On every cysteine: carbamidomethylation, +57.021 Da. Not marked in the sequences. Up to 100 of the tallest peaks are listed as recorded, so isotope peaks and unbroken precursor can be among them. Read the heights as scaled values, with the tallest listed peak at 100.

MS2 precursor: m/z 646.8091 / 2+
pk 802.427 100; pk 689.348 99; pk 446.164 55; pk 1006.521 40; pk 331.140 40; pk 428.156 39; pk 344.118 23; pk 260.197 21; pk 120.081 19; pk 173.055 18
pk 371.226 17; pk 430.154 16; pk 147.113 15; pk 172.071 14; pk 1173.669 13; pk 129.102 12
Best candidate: DGNGFINADELK (near certain, 99%)
Modified residues: none
Molecular formula: C55H85N15O21
Monoisotopic mass: 1291.6044 Da
Share of listed intensity explained: 73%
Cleavages seen: 7 of 11
Fragment annotation:
m/z 802.427: y7
m/z 689.348: y6
m/z 1006.521: y9
m/z 344.118: b4
m/z 260.197: y2
m/z 120.081: immonium F
m/z 173.055: b2
m/z 371.226: y3-H2O
m/z 430.154: int(NADE)
m/z 147.113: y1
m/z 172.071: int(GN)
m/z 129.102: y1-H2O

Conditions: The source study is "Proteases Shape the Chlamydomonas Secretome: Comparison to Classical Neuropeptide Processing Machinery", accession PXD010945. The sample originates from Chlamydomonas reinhardtii. Sample conditions: material: soluble secretome of mating gametes; extract: SDS-PAGE gel slice, tryptic digest. Peptides were generated by digestion with trypsin. Mass spectrometer used: Orbitrap Fusion.